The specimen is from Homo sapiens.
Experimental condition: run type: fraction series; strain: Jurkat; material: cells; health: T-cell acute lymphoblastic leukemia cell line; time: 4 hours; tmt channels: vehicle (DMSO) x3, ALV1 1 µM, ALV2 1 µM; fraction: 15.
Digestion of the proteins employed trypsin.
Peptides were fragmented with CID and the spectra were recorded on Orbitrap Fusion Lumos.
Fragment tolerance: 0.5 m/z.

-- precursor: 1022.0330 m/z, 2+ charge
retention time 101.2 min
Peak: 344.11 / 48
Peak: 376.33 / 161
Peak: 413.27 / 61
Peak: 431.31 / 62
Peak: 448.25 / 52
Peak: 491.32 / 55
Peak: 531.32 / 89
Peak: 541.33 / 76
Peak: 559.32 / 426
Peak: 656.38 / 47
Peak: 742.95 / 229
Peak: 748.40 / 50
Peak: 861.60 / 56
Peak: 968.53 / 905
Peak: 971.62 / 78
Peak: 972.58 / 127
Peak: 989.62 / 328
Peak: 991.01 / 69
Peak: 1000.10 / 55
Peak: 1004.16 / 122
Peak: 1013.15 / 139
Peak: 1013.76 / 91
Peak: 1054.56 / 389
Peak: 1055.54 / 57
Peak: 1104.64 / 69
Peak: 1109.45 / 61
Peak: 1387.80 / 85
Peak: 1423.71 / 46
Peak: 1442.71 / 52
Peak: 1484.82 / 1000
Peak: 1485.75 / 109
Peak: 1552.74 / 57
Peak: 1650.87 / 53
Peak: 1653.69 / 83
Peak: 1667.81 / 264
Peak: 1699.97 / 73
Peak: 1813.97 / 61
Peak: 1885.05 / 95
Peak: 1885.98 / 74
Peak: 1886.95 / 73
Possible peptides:
#1 (tmt)-NSQPPWDQIQEDK(tmt) 0.99
Theoretical neutral mass: 2042.0475 Da | Explained intensity: 69% | Cleavages seen: 11 of 12 | Taxon: Homo sapiens
Annotation:
Peak: 344.11 / 48 "n/a"
Peak: 376.33 / 161 "y1+"
Peak: 413.27 / 61 "b2-H2O+"
Peak: 431.31 / 62 "b2+"
Peak: 448.25 / 52 "n/a"
Peak: 491.32 / 55 "y2+"
Peak: 531.32 / 89 "a3+"
Peak: 541.33 / 76 "b3-H2O+"
Peak: 559.32 / 426 "b3+"
Peak: 656.38 / 47 "b4+"
Peak: 742.95 / 229 "y10++"
Peak: 748.40 / 50 "y4+"
Peak: 861.60 / 56 "y5+"
Peak: 968.53 / 905 "n/a"
Peak: 971.62 / 78 "y6-H2O+"
Peak: 972.58 / 127 "y6-NH3+"
Peak: 989.62 / 328 "y6+"
Peak: 991.01 / 69 "n/a"
Peak: 1000.10 / 55 "n/a"
Peak: 1004.16 / 122 "n/a"
Peak: 1013.15 / 139 "precursor-H2O++"
Peak: 1013.76 / 91 "n/a"
Peak: 1054.56 / 389 "b7+"
Peak: 1055.54 / 57 "b7+ iso1"
Peak: 1104.64 / 69 "y7+"
Peak: 1109.45 / 61 "n/a"
Peak: 1387.80 / 85 "y9+"
Peak: 1423.71 / 46 "b10+"
Peak: 1442.71 / 52 "n/a"
Peak: 1484.82 / 1000 "y10+"
Peak: 1485.75 / 109 "y10+ iso1"
Peak: 1552.74 / 57 "b11+"
Peak: 1650.87 / 53 "b12-NH3+"
Peak: 1653.69 / 83 "n/a"
Peak: 1667.81 / 264 "b12+"
Peak: 1699.97 / 73 "y12+"
Peak: 1813.97 / 61 "n/a"
Peak: 1885.05 / 95 "n/a"
Peak: 1885.98 / 74 "n/a"
Peak: 1886.95 / 73 "n/a"